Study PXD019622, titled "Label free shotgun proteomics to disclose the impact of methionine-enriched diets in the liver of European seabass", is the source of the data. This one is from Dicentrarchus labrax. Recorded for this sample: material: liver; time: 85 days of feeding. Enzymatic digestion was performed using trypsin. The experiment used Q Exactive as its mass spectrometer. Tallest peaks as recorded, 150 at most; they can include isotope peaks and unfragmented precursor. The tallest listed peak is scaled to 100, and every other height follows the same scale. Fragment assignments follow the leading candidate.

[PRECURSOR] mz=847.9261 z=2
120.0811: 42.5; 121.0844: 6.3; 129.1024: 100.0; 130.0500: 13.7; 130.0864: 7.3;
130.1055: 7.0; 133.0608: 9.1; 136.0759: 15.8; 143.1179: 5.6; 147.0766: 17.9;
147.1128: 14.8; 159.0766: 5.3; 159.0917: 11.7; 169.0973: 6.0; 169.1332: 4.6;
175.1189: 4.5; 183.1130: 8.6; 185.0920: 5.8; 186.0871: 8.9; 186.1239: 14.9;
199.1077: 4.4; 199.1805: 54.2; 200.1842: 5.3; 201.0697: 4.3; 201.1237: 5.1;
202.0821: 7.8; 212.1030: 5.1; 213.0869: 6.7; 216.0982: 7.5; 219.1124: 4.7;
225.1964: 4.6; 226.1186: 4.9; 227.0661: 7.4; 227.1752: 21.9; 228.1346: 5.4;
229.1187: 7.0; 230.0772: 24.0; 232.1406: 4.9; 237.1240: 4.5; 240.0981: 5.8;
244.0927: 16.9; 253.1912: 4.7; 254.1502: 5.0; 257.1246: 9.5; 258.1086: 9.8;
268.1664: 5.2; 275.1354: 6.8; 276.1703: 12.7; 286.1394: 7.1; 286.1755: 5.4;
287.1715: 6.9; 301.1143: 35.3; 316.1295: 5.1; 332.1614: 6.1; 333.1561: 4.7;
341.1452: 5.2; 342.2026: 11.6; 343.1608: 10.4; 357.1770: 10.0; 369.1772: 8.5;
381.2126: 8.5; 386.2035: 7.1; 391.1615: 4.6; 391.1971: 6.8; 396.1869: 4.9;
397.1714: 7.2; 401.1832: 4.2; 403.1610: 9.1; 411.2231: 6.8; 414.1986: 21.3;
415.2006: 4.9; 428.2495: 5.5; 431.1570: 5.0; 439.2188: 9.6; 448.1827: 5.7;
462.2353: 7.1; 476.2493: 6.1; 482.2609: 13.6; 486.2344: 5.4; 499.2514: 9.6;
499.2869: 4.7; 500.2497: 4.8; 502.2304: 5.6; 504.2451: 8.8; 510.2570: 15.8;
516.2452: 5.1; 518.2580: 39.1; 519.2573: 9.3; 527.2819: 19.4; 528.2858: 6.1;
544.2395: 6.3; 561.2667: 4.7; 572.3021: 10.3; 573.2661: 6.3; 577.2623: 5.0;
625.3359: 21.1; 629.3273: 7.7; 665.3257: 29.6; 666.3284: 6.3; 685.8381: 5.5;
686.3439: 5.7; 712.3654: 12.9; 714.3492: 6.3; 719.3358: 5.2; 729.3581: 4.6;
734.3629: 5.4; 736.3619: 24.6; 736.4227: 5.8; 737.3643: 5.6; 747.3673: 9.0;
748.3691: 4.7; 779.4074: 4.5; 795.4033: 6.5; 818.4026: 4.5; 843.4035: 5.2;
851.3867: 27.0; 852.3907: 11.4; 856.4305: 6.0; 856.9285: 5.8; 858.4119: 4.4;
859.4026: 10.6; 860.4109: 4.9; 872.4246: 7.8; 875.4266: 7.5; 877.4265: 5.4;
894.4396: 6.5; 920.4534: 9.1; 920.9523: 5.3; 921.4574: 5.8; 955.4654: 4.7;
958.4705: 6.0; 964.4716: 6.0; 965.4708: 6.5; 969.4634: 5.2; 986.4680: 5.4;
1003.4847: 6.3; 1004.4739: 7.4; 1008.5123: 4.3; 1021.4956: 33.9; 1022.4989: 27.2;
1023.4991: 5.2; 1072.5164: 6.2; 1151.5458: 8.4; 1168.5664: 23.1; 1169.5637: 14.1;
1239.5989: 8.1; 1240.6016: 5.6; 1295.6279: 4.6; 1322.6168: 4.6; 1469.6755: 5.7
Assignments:
F immonium 120.0811
F immonium isotope 121.0844
y1-NH3+ 130.0500
y1+ 147.0766
a2+ 199.1805
a2+ isotope 200.1842
b2+ 227.1752
y2-H2O+ 257.1246
y2-NH3+ 258.1086
y2+ 275.1354
GLD internal 286.1394
DNA internal 301.1143
NAF internal 333.1561
b3+ 342.2026
LDN internal 343.1608
GLDA internal 357.1770
FKD internal 391.1971
LDNA internal 414.1986
LDNA internal isotope 415.2006
b4-NH3+ 439.2188
DNAF internal 448.1827
DAFK internal 462.2353
a5+ 499.2869
y4-H2O+ 500.2497
b5-NH3+ 510.2570
y4+ 518.2580
FKDQ internal 519.2573
b5+ 527.2819
b5+ isotope 528.2858
y5+ 665.3257
y5+ isotope 666.3284
b7-NH3+ 714.3492
y6-NH3+ 719.3358
y6+ 736.3619
y6+ isotope 737.3643
y7+ 851.3867
y7+ isotope 852.3907
y8+ 964.4716
y8+ isotope 965.4708
y9-H2O+ 1003.4847
y9-NH3+ 1004.4739
y9+ 1021.4956
y9+ isotope 1022.4989
y9+ 2nd isotope 1023.4991
y10-NH3+ 1151.5458
y10+ 1168.5664
y10+ isotope 1169.5637
y11+ 1239.5989
y11+ isotope 1240.6016
Peptide: LLDNAFGLDAFKDQQ, 0.99
Precursor mass error: +3.8 ppm | Share of listed intensity explained: 46% | Protein: 2-oxoglutarate dehydrogenase complex component E1 (ogdha, A0A8C4HLG5) | Residues: 1044-1058 | Species: Dicentrarchus labrax | Observed mass: 1693.838 Da | Order taken from the database: K12-D13